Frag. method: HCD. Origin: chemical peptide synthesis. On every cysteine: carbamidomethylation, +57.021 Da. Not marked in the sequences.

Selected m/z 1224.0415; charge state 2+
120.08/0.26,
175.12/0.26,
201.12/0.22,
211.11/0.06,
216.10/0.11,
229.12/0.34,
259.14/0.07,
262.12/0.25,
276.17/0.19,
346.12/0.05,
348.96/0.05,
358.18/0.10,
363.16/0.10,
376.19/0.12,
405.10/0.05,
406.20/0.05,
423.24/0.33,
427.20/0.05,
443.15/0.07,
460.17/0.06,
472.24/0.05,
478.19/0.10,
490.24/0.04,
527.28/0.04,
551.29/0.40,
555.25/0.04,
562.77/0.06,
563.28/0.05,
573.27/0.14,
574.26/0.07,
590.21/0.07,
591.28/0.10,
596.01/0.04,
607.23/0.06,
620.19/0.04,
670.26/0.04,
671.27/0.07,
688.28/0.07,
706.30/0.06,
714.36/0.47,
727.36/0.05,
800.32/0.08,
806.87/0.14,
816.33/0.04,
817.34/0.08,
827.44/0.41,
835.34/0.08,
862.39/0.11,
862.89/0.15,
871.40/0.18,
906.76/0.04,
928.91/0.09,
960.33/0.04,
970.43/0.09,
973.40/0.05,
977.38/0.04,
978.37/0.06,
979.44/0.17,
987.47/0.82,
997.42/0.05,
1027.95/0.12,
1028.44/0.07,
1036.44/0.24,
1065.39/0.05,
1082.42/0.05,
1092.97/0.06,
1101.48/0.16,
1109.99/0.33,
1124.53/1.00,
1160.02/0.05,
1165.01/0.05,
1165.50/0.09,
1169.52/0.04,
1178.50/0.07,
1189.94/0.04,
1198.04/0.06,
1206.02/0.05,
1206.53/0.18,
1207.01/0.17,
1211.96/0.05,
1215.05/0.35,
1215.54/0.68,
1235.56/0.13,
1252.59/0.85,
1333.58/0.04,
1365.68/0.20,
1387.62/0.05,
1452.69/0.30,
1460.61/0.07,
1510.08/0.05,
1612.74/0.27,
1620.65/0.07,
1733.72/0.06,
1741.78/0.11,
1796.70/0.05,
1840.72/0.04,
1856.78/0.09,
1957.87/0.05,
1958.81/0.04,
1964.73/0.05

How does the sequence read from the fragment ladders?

The precursor is at m/z 1224.0415, its charge is 2+, and its neutral mass is 2446.068 Da.

y ladder, starting at 19.018 for water plus a proton, read from the C-terminus:
y1 175.12: +156.10 = R
y2 276.17: +101.05 = T
y3 423.24: +147.07 = F
y4 551.29: +128.05 = Q
y5 714.36: +163.07 = Y
y6 827.44: +113.08 = L/I
y7 987.47: +160.03 = C(+57.02)
y8 1124.53: +137.06 = H
y9 1252.59: +128.06 = Q
y10 1365.68: +113.09 = L/I
y11 1452.69: +87.01 = S
y12 1612.74: +160.05 = C(+57.02)
y13 1741.78: +129.04 = E
y15 1957.87: +216.09 = maybe D + T, or E + S; order not shown
The gap from the last y ion to the whole peptide (MH+) is 489.21, which corresponds to an open gap

Series: b; read from: N-terminus; start: a proton (1.007):
b2 229.12: +228.11 = maybe D + L/I, or E + V, or M + P; order not shown
b3 376.19: +147.07 = F
b4 490.24: +114.05 = N
b5 591.28: +101.04 = T
b6 706.30: +115.02 = D
b7 835.34: +129.04 = E
b9 1082.42: +247.08 = maybe C(+57.02) + S; order not shown
b? 1460.61: +378.19 = an open gap
b? 1620.65: +160.04 = C(+57.02)
b? 1733.72: +113.07 = L/I

Combined: {228.11}FNTDECSLQHCLYQFTR. These steps give only the mass of each gap. Each L may be isoleucine.

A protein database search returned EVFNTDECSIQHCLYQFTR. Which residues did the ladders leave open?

- EV: calculated 228.111, observed 228.11
Peptide mass: 2446.068 Da (calculated).

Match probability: 0.99
Marked peaks:
120.08 imm(F)
175.12 y(1)+
201.12 a(2)+
211.11 b(2)-H2O+
216.10 NT internal
229.12 b(2)+
259.14 y(2)-NH3+
262.12 FN internal
276.17 y(2)+
346.12 TDE internal
358.18 b(3)-H2O+
363.16 FNT internal
376.19 b(3)+
405.10 DEC internal
406.20 y(3)-NH3+
423.24 y(3)+
460.17 NTDE internal
478.19 FNTD internal
490.24 b(4)+
551.29 y(4)+
563.28 a(5)+
573.27 b(5)-H2O+
574.26 b(5)-NH3+
591.28 b(5)+
706.30 b(6)+
714.36 y(5)+
806.87 y(12)++
817.34 b(7)-H2O+
827.44 y(6)+
835.34 b(7)+
862.39 y(13)-H2O++
862.89 y(13)-NH3++
871.40 y(13)++
928.91 y(14)++
970.43 y(7)-NH3+
977.38 b(8)-H2O+
978.37 b(8)-NH3+
979.44 y(15)++
987.47 y(7)+
1027.95 y(16)-NH3++
1036.44 y(16)++
1065.39 b(9)-NH3+
1082.42 b(9)+
1101.48 y(17)-NH3++
1109.99 y(17)++
1124.53 y(8)+
1215.05 precursor-H2O++
1215.54 precursor-NH3++
1235.56 y(9)-NH3+
1252.59 y(9)+
1365.68 y(10)+
1452.69 y(11)+
1460.61 b(12)+
1612.74 y(12)+
1620.65 b(13)+
1733.72 b(14)+
1741.78 y(13)+
1856.78 y(14)+
1957.87 y(15)+